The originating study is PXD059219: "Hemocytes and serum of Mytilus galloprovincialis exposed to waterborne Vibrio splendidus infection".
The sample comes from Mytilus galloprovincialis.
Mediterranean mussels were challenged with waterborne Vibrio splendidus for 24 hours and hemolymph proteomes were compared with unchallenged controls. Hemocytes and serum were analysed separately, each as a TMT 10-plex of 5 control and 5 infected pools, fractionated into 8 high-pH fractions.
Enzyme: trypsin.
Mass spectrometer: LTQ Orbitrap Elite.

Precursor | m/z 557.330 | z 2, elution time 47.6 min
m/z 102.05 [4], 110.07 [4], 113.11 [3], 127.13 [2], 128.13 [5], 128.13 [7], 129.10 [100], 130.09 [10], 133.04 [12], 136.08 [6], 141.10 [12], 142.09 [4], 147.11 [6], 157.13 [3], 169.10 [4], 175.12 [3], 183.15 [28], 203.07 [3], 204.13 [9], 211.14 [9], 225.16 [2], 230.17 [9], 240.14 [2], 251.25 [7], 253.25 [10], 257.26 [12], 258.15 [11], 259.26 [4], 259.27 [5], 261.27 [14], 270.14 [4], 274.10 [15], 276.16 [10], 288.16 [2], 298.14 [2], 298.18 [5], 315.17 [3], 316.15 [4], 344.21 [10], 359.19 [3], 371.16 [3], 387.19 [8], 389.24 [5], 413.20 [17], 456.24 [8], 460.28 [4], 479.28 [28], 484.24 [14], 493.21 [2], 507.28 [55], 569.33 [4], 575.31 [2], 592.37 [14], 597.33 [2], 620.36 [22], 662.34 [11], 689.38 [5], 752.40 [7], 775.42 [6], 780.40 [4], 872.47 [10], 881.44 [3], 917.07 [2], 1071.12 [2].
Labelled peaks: 147.11: y1 | 276.16: y2 | 389.24: y3 | 460.28: y4 | 575.31: y5 | 288.16: y5²⁺ | 662.34: y6 | 775.42: y7 | 872.47: y8 | 129.10: y1-H2O | 130.09: y1-NH3 | 258.15: y2-H2O | 225.16: b2-NH3 | 102.05: imm. E
Ranked matches:
  LKPISDAIEK (confidence 90%)
Modifications: none; Calculated mass: 1112.6441 Da; From protein: Uncharacterized protein (MGAL_10B032349, A0A8B6FAJ5); Location: 151-160; Protein's organism: Mytilus galloprovincialis; Observed mass: 1112.645 Da; Order not fixed by the main ion series: L1-K2